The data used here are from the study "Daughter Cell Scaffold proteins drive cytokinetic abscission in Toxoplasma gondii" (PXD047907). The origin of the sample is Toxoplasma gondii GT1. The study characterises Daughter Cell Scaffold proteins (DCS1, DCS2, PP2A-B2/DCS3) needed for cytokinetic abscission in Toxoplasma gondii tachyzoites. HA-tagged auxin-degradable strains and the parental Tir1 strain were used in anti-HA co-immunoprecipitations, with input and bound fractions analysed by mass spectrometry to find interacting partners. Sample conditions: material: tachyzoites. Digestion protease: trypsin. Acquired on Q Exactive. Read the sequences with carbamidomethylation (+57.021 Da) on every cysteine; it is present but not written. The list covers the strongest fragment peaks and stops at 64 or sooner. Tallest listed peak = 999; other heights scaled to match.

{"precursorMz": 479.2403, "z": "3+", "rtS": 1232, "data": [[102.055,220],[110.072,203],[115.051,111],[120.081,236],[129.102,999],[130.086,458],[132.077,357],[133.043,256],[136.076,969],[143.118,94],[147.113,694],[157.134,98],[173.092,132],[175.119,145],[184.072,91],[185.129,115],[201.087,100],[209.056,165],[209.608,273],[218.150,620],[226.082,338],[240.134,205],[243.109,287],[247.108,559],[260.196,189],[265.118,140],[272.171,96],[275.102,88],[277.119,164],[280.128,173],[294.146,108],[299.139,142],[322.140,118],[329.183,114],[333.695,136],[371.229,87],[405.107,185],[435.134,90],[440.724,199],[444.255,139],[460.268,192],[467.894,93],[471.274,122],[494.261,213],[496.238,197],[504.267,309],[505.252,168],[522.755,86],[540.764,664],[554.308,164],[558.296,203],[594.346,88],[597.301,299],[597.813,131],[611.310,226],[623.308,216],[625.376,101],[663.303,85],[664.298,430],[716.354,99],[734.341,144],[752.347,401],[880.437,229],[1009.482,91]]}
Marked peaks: Imm-E = 102.055; Imm-F = 120.081; y1-H2O = 129.102; y1-NH3 = 130.086; y1 = 147.113; y2 = 218.150; b2-NH3 = 226.082; b2 = 243.109; y3-H2O = 329.183; y7++ = 440.724; y4 = 494.261; y8-H2O++ = 496.238; y8++ = 505.252; y9++ = 540.764; y10++ = 597.301; y5 = 623.308; y6-H2O = 734.341; y6 = 752.347; y7 = 880.437; y8 = 1009.482
Best hit: NQLAEKEEFEAK (prob. 99%)
Modifications: none; Chemical formula: C62H98N16O23; Calculated mass: 1434.6991 Da; Matched intensity: 46%; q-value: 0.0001; Protein match: Heat shock protein HSP70 (TGGT1_273760, A0A125YP12); Organism: Toxoplasma gondii; Observed mass: 1434.699 Da